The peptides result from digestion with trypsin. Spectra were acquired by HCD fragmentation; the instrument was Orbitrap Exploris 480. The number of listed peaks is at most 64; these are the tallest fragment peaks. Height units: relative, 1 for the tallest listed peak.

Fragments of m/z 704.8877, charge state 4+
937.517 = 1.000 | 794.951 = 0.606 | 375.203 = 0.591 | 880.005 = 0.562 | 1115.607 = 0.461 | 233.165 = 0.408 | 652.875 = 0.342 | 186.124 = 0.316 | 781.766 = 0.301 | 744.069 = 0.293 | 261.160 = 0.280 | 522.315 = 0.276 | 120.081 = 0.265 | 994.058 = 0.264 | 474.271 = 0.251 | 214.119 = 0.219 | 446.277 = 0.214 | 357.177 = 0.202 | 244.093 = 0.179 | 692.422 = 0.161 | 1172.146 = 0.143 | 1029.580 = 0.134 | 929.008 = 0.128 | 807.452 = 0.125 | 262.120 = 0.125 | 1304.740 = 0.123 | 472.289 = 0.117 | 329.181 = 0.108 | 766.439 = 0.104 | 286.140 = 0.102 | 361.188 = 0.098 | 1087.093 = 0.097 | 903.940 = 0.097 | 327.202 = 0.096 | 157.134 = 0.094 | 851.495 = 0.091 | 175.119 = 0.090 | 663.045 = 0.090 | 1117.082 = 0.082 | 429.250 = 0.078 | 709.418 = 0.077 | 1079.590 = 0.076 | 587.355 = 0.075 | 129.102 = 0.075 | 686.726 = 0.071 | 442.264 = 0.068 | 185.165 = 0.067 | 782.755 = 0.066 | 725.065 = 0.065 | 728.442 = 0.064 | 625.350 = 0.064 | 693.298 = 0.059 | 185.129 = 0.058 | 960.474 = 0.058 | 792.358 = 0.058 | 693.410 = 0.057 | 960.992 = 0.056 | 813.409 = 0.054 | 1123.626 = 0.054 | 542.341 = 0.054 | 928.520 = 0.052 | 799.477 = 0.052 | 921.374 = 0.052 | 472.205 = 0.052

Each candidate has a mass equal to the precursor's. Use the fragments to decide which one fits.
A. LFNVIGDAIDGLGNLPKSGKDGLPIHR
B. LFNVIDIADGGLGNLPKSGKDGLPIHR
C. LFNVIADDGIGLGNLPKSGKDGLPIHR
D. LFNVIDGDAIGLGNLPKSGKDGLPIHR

A
Series b and y, matched ions: 28 for A, 20 for B, 20 for C and 22 for D.

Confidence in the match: very likely
Peak labels: 175.119 (y1) | 522.315 (y4) | 692.422 (y6) | 807.452 (y7) | 1079.590 (y10) | 1304.740 (y12) | 652.875 (y12^2) | 709.418 (y13^2) | 766.439 (y14^2) | 794.951 (y15^2) | 851.495 (y16^2) | 880.005 (y17^2) | 937.517 (y18^2) | 625.350 (y18^3) | 994.058 (y19^2) | 663.045 (y19^3) | 1029.580 (y20^2) | 686.726 (y20^3) | 1087.093 (y21^2) | 725.065 (y21^3) | 1115.607 (y22^2) | 744.069 (y22^3) | 1172.146 (y23^2) | 781.766 (y23^3) | 261.160 (b2) | 375.203 (b3) | 474.271 (b4) | 587.355 (b5) | 928.520 (y18-H2O^2) | 929.008 (y18-NH3^2) | 813.409 (b8-NH3) | 233.165 (a2) | 446.277 (a4) | 157.134 (AI-CO internal) | 185.129 (AI internal) | 186.124 (GK internal) | 214.119 (NV internal) | 244.093 (GDA internal) | 262.120 (FN internal) | 286.140 (IGD internal) | 327.202 (NVI internal) | 357.177 (IGDA internal) | 361.188 (FNV internal) | 120.081 (imm F)